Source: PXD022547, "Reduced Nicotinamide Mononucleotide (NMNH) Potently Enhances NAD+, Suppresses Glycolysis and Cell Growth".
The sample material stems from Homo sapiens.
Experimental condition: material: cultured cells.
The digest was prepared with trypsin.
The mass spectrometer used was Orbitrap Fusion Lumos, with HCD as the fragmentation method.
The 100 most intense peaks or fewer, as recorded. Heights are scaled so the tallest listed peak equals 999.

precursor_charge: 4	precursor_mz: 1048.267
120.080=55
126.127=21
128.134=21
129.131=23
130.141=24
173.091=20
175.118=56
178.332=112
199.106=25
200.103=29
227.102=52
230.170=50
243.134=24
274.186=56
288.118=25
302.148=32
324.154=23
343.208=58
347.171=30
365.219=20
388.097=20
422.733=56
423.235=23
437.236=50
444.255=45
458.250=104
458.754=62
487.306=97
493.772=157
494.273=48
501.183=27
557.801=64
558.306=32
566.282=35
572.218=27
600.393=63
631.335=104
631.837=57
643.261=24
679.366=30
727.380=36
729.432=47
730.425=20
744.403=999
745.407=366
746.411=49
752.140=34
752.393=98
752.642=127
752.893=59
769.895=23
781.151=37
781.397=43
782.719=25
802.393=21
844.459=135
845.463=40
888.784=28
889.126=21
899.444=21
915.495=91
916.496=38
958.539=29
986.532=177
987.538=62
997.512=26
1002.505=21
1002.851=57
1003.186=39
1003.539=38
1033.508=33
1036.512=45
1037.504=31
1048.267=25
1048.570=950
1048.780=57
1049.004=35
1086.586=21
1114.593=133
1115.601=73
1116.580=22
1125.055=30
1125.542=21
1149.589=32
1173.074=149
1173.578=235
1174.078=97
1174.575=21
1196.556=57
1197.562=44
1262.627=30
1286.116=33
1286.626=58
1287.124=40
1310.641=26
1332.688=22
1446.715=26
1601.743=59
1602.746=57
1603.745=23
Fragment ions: [(175.12, "y1 +R"), (274.19, "y2 +V"), (744.40, "y6"), (1033.51, "y9 +SSD"), (1196.56, "y10 +Y"), (1446.72, "y12 +HI"), (1173.07, "y20^2"), (1286.12, "y22^2 +PE"), (487.31, "b2 +K[TMT6plex]E"), (600.39, "b3 +I"), (729.43, "b4 +E"), (365.22, "b4^2"), (844.46, "b5 +D"), (422.73, "b5^2"), (915.50, "b6 +A"), (458.25, "b6^2"), (986.53, "b7 +A"), (493.77, "b7^2"), (1114.59, "b8 +Q"), (557.80, "b8^2"), (631.34, "b9^2 +F"), (1332.69, "b10 +A"), (1262.63, "b21^2"), (727.38, "y6-17"), (958.54, "a7"), (1048.27, "precursor^4"), (173.09, "int AT"), (199.11, "int PE-28"), (200.10, "int AQ"), (227.10, "int PE"), (243.13, "int EI"), (288.12, "int TAD"), (324.15, "int PEP"), (347.17, "int AQF"), (437.24, "int EPPL"), (566.28, "int PPLEE"), (679.37, "int PPLEEL"), (120.08, "Imm-F"), (230.17, "intact tag"), (126.13, "reporter ion"), (128.13, "reporter ion"), (129.13, "reporter ion"), (130.14, "reporter ion"), (423.24, "b5^2 iso1"), (458.75, "b6^2 iso1"), (494.27, "b7^2 iso1"), (558.31, "b8^2 iso1"), (631.84, "b9^2 iso1"), (745.41, "y6 iso1"), (746.41, "y6 iso2"), (845.46, "b5 iso1"), (916.50, "b6 iso1"), (987.54, "b7 iso1"), (1115.60, "b8 iso1"), (1173.58, "y20^2 iso1"), (1174.08, "y20^2 iso2"), (1174.58, "y20^2 iso3"), (1197.56, "y10 iso1"), (1286.63, "y22^2 iso1"), (1287.12, "y22^2 iso2")]
Proposed peptides:
1. K[TMT6plex]EIEDAAQFATADPEPPLEELGYHIYSSDPPFEVR - almost certain, 98%
Calculated monoisotopic mass: 4189.0371 Da
Backbone bonds with an ion: 18 of 34
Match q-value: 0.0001
Source protein: Pyruvate dehydrogenase E1 component subunit alpha, somatic form, mitochondrial (PDHA1, P08559)
Neutral mass: 4189.039 Da
Order not fixed by the main ion series: K1-E2, T11-D13, P14-E15, P16-L21, G22-Y23, H24-I25, S27-D29, P30-E33